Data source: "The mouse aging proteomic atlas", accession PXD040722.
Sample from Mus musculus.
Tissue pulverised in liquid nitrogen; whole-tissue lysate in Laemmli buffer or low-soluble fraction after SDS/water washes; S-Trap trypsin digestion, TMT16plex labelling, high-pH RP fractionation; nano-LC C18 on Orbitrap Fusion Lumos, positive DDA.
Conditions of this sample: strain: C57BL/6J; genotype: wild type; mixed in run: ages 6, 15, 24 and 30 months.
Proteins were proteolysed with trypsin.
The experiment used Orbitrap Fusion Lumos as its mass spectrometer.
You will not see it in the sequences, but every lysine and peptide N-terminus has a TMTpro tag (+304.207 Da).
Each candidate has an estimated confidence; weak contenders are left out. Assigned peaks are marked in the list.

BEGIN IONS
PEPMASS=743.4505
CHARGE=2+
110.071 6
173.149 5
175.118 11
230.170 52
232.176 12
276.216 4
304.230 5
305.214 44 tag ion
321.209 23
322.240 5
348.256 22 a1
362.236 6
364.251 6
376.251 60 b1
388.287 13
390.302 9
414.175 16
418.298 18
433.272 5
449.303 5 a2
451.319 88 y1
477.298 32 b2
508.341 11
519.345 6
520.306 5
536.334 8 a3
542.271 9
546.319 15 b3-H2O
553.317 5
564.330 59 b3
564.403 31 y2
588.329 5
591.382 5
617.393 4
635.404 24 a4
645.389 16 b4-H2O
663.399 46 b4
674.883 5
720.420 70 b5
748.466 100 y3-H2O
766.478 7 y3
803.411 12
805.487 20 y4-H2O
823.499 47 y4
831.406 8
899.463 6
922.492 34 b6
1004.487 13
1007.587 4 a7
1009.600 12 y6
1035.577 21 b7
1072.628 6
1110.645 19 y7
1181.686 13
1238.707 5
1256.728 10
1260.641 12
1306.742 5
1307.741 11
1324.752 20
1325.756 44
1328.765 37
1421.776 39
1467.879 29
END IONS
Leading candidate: ATSVGW(+15.99)LK 90%
Mods: oxidation on W6
Molecular formula: C56[13C]14H114N12[15N]4O18
Monoisotopic mass: 1484.8848 Da
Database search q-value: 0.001
From protein: Choline dehydrogenase, mitochondrial (Chdh, Q8BJ64)
Location: 431-438
Taxon: Mus musculus
Neutral mass: 1484.886 Da
Order not fixed by the main ion series: none